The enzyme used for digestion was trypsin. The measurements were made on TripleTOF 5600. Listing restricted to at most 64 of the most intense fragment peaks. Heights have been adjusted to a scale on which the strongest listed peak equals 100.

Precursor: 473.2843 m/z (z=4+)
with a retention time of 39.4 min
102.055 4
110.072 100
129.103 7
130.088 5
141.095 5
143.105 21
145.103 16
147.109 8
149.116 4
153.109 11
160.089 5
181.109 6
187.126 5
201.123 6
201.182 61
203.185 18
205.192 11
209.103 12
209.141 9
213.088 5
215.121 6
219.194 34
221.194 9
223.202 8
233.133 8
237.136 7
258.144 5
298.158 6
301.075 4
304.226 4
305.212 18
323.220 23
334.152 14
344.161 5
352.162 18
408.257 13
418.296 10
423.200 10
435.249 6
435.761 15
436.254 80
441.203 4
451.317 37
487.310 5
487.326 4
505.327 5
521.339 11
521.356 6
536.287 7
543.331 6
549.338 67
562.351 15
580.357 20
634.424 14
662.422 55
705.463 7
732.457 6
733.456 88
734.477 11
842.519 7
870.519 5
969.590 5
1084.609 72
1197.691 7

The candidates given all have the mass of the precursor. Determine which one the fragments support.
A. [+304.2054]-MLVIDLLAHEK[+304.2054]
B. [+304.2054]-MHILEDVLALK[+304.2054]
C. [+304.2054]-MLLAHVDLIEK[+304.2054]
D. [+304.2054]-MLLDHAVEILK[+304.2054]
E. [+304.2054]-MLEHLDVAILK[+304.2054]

C, sequence [+304.2054]-MLLAHVDLIEK[+304.2054]. Count the b and y ions that match: 4 for A, 2 for B, 11 for C, 5 for D and 3 for E.

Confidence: 0.99
Annotated peaks: 110.072 is immonium H; 733.456 is b4; 436.254 is b1; 1084.609 is b7; 549.338 is b2; 662.422 is b3; 451.317 is y1; 580.357 is y2; 305.212 is whole tag; 352.162 is internal HVD; 435.761 is b5^2; 562.351 is y2-H2O; 634.424 is a3; 408.257 is a1; 209.103 is internal AH; 521.339 is a2; 423.200 is internal AHVD; 209.141 is internal HV-CO; 237.136 is internal HV; 842.519 is a5; 705.463 is a4; 1197.691 is b8; 181.109 is internal AH-CO; 969.590 is b6; 870.519 is b5; 102.055 is immonium E